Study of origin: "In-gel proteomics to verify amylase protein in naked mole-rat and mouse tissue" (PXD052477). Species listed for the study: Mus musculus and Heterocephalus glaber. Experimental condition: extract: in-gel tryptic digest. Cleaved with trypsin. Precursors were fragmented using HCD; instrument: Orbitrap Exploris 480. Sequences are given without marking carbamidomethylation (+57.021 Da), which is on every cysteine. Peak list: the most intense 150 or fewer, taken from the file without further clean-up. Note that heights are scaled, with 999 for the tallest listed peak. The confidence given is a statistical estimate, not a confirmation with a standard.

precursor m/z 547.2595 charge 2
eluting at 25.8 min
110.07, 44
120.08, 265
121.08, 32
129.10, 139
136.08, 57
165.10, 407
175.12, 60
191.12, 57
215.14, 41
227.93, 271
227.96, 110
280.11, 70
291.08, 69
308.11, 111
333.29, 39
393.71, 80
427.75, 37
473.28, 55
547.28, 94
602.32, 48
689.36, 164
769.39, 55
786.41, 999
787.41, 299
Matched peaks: 175.12 [y1+ +R] | 473.28 [y4+ +NIA] | 602.32 [y5+ +E] | 689.36 [y6+ +S] | 786.41 [y7+ +P] | 393.71 [y7++] | 308.11 [b2+ +FC] | 769.39 [y7-NH3+] | 280.11 [a2+] | 120.08 [Imm-F] | 121.08 [Imm-F M+1] | 787.41 [y7+ M+1]
Shortlist:
1. FCPSENIAR [0.99]
Modified residues: only the fixed ones | Molecular formula: C46H72N14O15S | Mass error: +2.0 ppm | Share of listed intensity explained: 62% | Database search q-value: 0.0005 | Order not fixed by the main ion series: F1-C2, N6-A8